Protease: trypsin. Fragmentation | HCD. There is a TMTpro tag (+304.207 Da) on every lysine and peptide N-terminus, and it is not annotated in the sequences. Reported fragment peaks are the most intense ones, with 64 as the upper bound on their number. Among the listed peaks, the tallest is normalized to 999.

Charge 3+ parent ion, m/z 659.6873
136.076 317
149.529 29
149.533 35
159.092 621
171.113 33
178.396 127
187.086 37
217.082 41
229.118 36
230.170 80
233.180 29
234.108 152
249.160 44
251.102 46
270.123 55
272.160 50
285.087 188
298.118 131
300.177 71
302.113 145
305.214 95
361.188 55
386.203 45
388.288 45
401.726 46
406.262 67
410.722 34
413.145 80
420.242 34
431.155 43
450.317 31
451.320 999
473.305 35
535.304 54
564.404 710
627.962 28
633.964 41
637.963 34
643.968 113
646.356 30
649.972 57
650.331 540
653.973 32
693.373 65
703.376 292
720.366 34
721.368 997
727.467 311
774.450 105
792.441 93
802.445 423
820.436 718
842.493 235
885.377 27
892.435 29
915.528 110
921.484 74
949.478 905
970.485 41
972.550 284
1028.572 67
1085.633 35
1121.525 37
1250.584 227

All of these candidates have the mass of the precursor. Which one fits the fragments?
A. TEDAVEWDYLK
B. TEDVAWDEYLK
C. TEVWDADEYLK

A

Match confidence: secure, 99%
Assigned peaks:
mz,ion
136.076,imm(Y)
159.092,imm(W)
171.113,internal-AV
229.118,internal-VE
302.113,internal-WD
305.214,cleaved tag
406.262,b1
413.145,internal-EWD-18
431.155,internal-EWD
451.320,y1
535.304,b2
564.404,y2
650.331,b3
693.373,a4
721.368,b4
727.467,y3
792.441,a5
820.436,b5
842.493,y4
921.484,a6
949.478,b6
1028.572,y5
1250.584,b8